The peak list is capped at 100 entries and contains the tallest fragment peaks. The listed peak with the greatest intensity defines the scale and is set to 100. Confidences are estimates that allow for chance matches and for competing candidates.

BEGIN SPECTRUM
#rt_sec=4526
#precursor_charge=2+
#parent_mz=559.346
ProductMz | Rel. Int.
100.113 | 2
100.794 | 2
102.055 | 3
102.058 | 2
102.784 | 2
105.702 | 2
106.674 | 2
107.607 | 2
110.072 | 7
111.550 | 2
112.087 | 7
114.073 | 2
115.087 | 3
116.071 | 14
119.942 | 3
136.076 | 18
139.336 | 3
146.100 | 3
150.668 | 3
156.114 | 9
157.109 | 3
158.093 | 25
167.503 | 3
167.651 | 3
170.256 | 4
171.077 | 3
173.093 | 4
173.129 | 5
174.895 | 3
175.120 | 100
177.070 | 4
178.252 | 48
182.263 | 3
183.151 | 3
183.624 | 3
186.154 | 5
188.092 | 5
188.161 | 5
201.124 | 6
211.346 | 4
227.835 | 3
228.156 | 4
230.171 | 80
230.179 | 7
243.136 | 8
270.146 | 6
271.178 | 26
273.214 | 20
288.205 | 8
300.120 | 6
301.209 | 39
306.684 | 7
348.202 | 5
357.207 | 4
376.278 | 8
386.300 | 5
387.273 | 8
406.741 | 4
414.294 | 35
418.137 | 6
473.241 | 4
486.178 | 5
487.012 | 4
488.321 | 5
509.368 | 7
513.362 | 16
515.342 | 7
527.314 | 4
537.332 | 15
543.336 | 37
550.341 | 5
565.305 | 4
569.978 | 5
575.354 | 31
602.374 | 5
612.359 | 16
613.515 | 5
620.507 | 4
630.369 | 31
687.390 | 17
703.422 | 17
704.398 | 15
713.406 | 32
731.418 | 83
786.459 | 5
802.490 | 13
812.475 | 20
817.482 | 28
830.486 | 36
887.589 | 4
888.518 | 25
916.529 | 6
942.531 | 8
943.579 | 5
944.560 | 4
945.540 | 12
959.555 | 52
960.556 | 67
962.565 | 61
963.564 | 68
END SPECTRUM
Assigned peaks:
y1	175.120
y2	288.205
y3	387.273
y4	488.321
y5	575.354
y6	704.398
y7	817.482
b1	301.209
b2	414.294
b3	543.336
b4	630.369
b5	731.418
b6	830.486
b7	943.579
y1-H2O	157.109
y1-NH3	158.093
y2-NH3	271.178
b4-H2O	612.359
b5-H2O	713.406
b6-H2O	812.475
a1	273.214
a2	386.300
a3	515.342
a4	602.374
a5	703.422
a6	802.490
p-H2O 2+	550.341
internal TV-CO	173.129
internal TV	201.124
internal LE	243.136
imm. E	102.055
imm. R-NH3	112.087
intact tag	230.171
Rank 1: [TMT6plex]-ALESTVLR - high
Chemical formula: C46[13C]4H89N12[15N]O15 | Calculated monoisotopic mass: 1116.6706 Da | Bonds covered: 7 of 7 | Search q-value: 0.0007

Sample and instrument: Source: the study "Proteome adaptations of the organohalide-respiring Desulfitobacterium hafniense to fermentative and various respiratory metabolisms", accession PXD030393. In terms of species, the sample is from Desulfitobacterium hafniense DCB-2. Sample conditions: strain: DCB-2; material: cells; extract: OFF-Gel peptide fraction; fraction: 08. Proteins were digested with trypsin. MS2 spectra: HCD, acquired on Orbitrap Fusion Lumos.